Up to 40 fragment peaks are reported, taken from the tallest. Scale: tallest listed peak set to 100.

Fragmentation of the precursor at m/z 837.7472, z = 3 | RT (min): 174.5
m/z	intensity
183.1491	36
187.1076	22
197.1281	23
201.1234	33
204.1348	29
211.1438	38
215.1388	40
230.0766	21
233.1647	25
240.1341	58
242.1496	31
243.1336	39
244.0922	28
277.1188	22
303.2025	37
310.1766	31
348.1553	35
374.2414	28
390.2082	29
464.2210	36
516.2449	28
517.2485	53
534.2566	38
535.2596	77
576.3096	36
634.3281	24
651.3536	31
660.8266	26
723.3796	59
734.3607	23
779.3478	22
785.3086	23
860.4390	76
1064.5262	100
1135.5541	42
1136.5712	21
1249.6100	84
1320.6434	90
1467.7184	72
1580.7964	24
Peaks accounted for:
m/z 390.2082: y3 +QSR
m/z 576.3096: y5 +SV
m/z 723.3796: y6 +F
m/z 860.4390: y7 +H
m/z 1064.5262: y9 +GF
m/z 1135.5541: y10 +A
m/z 1249.6100: y11 +N
m/z 1320.6434: y12 +A
m/z 660.8266: y12++
m/z 1467.7184: y13 +F
m/z 734.3607: y13++
m/z 1580.7964: y14 +L
m/z 240.1341: b3-H2O
m/z 187.1076: SV internal
m/z 197.1281: TL-H2O internal
m/z 201.1234: SL internal
m/z 215.1388: TL internal
m/z 242.1496: LQ internal
m/z 243.1336: LE internal
m/z 244.0922: QD internal
Candidates, best first:
1) GSLQDSTLELFANAGFHFSVQSR	very likely, 90%
Precursor error: +0.3 ppm; Matched intensity: 59%; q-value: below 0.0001; Protein's organism: Chlorobaculum tepidum; Residues the ladder does not order: G1-E9, G15-F16, S19-V20, Q21-R23

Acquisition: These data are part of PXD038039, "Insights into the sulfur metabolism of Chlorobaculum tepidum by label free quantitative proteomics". Source organism: Chlorobaculum tepidum TLS. Sample details: material: whole cell lysate; time: 20 hours post incubation. Cleavage enzyme: trypsin. The fragments were produced by HCD.